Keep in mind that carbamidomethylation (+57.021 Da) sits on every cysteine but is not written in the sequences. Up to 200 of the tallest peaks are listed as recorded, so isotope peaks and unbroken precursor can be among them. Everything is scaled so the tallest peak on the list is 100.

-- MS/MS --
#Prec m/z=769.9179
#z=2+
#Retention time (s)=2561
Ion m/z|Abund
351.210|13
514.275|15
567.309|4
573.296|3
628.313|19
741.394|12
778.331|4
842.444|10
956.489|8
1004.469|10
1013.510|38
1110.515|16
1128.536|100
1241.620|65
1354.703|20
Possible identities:
* ALLLDGNTLNYFGK (high, 99%)
Modifications: none | Monoisotopic mass: 1537.8140 Da | Cleavages seen: 8 of 13 | Observed mass: 1537.821 Da | Residues whose order the peaks leave open: A1-L2, N10-K14
Peak labels: 628.313 [y5]; 741.394 [y6]; 842.444 [y7]; 956.489 [y8]; 1013.510 [y9]; 1128.536 [y10]; 1241.620 [y11]; 1354.703 [y12]

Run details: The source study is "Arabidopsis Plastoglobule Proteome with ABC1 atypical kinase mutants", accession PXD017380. The sample comes from Arabidopsis thaliana. The sample: strain: Col-0; time: 2.5 weeks growth; medium: soil, 16 hour photoperiod. The protease used was trypsin. Tandem mass spectra were obtained on Q Exactive.